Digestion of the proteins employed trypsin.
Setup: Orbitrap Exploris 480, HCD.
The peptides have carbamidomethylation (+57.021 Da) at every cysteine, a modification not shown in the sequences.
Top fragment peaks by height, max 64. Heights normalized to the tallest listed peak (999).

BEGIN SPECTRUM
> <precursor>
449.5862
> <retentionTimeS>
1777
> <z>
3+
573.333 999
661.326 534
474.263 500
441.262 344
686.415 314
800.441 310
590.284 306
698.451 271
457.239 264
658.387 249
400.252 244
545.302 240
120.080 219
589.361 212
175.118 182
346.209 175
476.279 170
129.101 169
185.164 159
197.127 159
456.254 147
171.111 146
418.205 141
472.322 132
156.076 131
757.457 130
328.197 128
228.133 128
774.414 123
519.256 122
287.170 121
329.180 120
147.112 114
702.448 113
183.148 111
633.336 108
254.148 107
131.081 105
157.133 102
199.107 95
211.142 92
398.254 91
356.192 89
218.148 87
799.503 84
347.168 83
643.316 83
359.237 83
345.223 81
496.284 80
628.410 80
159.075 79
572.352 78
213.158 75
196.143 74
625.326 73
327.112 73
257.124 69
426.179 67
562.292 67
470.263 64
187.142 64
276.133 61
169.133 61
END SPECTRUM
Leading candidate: DKAGFAAIVQQAK (very strong)
Mods: none
Matched intensity: 53%
Neutral mass: 1345.737 Da
Identified fragments: 147.112 -> y1, 218.148 -> y2, 346.209 -> y3, 474.263 -> y4, 573.333 -> y5, 287.170 -> y5++, 686.415 -> y6, 757.457 -> y7, 519.256 -> b5, 590.284 -> b6, 661.326 -> b7, 774.414 -> b8, 129.101 -> y1-H2O, 328.197 -> y3-H2O, 329.180 -> y3-NH3, 456.254 -> y4-H2O, 457.239 -> y4-NH3, 643.316 -> b7-H2O, 562.292 -> a6, 633.336 -> a7, 185.164 -> int. IV-CO, 213.158 -> int. IV, 228.133 -> int. VQ, 257.124 -> int. QQ, 276.133 -> int. AGF, 347.168 -> int. AGFA, 356.192 -> int. VQQ, 120.080 -> imm F